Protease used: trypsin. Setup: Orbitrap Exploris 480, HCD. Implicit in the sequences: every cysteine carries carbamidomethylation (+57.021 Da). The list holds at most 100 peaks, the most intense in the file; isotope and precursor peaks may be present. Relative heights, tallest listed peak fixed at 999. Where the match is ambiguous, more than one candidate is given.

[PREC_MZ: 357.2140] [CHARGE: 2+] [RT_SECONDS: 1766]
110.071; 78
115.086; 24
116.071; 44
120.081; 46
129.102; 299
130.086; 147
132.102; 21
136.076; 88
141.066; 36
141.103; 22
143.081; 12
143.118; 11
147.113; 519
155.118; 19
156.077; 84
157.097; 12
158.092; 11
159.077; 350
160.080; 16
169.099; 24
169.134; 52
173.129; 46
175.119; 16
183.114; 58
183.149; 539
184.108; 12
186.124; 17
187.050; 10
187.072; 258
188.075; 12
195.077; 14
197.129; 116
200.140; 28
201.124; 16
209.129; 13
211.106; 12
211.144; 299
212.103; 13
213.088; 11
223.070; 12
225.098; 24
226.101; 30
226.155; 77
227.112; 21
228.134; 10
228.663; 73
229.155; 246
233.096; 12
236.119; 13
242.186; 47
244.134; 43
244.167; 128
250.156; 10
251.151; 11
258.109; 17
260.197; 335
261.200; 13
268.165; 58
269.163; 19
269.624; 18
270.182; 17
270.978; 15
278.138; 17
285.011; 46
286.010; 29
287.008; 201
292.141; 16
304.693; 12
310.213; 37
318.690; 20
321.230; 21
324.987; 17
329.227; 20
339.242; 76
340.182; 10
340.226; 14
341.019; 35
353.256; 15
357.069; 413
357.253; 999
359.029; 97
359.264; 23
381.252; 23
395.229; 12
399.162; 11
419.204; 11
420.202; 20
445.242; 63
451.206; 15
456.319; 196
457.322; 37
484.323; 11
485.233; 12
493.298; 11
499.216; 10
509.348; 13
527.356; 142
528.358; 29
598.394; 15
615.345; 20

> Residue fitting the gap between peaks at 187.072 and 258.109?
That is a gap of 71.037, so it matches alanine (A) (residue mass 71.037).

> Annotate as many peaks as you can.
129.102 → y1-H2O
130.086 → y1-NH3
147.113 → y1
159.077 → a2
160.080 → a2 isotope
187.072 → b2
188.075 → b2 isotope
228.663 → y4 2+
242.186 → y2-H2O
258.109 → b3
260.197 → y2
261.200 → y2 isotope
268.165 → int. APV
310.213 → int. PVI
359.264 → y3
381.252 → int. APVI
456.319 → y4
457.322 → y4 isotope
527.356 → y5
528.358 → y5 isotope
598.394 → y6

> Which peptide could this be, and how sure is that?
DAAPVIK
Estimated confidence: 99%

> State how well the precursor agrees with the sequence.
That is an error of +2.1 ppm, since the calculated m/z is 357.2132.